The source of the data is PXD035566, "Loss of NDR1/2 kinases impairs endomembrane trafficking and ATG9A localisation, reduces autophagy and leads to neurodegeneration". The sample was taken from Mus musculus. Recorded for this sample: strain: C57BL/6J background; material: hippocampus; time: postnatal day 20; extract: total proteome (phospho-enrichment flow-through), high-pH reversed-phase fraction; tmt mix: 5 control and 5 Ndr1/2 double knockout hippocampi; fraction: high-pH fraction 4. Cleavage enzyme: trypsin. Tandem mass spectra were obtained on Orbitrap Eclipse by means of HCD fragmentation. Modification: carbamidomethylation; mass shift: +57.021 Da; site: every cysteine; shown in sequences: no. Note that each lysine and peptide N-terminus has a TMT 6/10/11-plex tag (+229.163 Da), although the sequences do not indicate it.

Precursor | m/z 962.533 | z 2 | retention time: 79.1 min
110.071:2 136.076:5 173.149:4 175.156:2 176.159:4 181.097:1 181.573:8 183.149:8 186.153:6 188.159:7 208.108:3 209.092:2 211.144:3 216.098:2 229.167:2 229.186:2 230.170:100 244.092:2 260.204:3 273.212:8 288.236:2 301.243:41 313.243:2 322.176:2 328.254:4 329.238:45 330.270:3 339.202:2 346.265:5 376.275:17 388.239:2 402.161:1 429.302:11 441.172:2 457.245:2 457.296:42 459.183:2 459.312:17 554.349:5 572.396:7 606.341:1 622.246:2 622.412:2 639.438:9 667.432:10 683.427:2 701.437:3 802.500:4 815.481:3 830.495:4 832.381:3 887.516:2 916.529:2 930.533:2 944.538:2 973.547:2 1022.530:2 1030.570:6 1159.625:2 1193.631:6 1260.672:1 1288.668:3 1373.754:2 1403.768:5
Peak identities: y(1) +K = 376.275; b(1) +V = 329.238; b(2) +Q = 457.296; b(3) +P = 554.349; b(4) +I = 667.432; b(5) +Y = 830.495; b(6) +G = 887.516; b(7) +G = 944.538; b(9) +TN = 1159.625; b(10) +E = 1288.668; y(2)-CH4SO = 459.312; y(3)-CH4SO = 572.396; y(4)-CH4SO = 701.437; y(5)-CH4SO = 815.481; y(6)-CH4SO = 916.529; y(7)-CH4SO = 973.547; y(8)-CH4SO = 1030.570; y(9)-CH4SO = 1193.631; y(11)-CH4SO = 1403.768; a(1) = 301.243; a(2) = 429.302; a(4) = 639.438; a(5) = 802.500; a(10) = 1260.672; precursor-CH4SO²⁺ = 930.533; int PI-CO = 183.149; int PI = 211.144; int TN = 216.098; int NE = 244.092; int QPI = 339.202; int GTNE = 402.161; Imm-Y = 136.076; intact tag = 230.170
Plausible peptides:
1) VQPIYGGTNEIM(ox)K - 0.99
PTMs: oxidation on M12; Molecular formula: C80[13C]8H144N18[15N]2O25S; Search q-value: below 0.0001; Organism: Mus musculus; Measured neutral mass: 1923.051 Da